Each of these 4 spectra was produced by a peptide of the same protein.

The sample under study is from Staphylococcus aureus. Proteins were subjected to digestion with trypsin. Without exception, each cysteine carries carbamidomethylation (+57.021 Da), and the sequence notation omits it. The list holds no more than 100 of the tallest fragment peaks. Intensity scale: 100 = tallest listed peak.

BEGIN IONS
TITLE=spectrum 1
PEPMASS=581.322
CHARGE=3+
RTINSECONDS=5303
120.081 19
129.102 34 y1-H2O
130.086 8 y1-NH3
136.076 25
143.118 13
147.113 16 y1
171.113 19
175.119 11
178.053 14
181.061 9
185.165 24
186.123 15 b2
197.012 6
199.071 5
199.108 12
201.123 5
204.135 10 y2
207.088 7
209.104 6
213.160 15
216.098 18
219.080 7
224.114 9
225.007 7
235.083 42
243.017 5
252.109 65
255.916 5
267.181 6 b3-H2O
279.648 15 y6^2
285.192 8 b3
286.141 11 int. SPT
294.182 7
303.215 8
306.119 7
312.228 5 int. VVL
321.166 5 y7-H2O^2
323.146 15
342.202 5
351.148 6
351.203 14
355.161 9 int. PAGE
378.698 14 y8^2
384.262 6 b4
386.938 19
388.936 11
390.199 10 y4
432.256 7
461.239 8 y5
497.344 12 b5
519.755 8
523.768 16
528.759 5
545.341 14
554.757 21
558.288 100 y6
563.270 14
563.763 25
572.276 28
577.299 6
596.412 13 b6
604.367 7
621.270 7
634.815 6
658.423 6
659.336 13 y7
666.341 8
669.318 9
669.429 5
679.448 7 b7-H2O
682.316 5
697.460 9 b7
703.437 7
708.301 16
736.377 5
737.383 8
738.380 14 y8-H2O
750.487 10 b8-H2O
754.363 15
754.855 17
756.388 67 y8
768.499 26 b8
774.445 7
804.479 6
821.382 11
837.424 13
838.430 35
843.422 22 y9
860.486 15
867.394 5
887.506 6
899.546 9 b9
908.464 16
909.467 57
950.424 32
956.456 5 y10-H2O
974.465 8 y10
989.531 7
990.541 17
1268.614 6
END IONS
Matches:
- GKVVLVTAMSPTPAGEGK, 99%
Likely co-fragmented peptide: SQQEDYESDILEKR [z=3] - y1 175.119, b2 216.098, y2 303.215, y3 432.256, y4 545.341, y5 658.423, y7 860.486, y8 989.531

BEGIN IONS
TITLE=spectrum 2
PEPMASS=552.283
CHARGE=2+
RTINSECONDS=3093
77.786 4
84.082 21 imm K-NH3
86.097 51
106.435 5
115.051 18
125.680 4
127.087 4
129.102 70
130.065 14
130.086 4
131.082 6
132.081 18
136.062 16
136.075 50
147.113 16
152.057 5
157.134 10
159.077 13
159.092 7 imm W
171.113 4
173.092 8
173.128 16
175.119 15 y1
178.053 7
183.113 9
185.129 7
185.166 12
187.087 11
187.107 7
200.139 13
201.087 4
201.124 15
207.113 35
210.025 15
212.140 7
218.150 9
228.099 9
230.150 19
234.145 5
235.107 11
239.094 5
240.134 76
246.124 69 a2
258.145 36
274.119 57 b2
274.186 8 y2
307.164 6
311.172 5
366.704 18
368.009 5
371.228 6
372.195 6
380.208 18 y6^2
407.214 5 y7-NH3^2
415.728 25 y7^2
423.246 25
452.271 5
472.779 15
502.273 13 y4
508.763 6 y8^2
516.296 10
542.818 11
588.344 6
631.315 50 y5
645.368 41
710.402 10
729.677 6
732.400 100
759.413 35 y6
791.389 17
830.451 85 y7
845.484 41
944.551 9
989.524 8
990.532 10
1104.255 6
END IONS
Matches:
- SWAKENNVR, 99%

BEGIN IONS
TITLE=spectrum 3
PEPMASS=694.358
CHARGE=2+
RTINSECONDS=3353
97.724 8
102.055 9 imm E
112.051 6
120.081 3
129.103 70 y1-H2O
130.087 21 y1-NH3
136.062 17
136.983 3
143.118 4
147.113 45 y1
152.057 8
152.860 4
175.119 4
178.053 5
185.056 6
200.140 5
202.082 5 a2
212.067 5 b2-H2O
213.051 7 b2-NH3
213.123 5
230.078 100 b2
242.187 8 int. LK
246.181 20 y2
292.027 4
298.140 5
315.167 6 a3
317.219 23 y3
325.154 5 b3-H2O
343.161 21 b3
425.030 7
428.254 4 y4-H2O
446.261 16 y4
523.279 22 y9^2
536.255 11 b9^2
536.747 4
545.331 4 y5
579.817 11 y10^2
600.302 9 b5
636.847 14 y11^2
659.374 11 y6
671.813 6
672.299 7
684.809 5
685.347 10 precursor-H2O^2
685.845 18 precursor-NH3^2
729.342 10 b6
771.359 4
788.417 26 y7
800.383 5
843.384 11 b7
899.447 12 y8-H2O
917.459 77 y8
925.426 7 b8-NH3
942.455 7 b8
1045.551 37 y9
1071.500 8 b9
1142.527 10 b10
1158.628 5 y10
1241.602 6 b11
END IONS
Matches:
- DNLKEENVEAVK, 99%

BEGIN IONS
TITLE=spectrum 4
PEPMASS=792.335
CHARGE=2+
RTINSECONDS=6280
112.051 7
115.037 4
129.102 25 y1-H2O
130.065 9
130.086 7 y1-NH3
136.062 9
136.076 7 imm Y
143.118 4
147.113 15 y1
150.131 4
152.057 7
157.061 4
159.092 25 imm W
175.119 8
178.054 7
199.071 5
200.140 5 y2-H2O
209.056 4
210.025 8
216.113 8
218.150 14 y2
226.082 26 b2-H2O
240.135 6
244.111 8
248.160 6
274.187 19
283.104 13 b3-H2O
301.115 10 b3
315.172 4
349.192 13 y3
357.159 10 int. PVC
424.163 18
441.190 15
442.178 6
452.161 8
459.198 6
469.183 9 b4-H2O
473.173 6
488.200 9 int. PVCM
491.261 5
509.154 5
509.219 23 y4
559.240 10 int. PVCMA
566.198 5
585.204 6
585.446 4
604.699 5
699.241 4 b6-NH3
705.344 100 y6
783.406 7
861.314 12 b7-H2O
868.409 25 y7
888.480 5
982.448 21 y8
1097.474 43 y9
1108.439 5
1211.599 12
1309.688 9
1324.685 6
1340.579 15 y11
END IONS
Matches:
- ENGWDNYPVCMAK, 99%

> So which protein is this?
Formate--tetrahydrofolate ligase (fhs, Q99TD2).

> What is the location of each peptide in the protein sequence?
GKVVLVTAMSPTPAGEGK (54-71), DNLKEENVEAVK (343-354), SWAKENNVR (394-402), ENGWDNYPVCMAK (475-487).

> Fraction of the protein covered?
The covered part amounts to 52 of 555 residues (9%).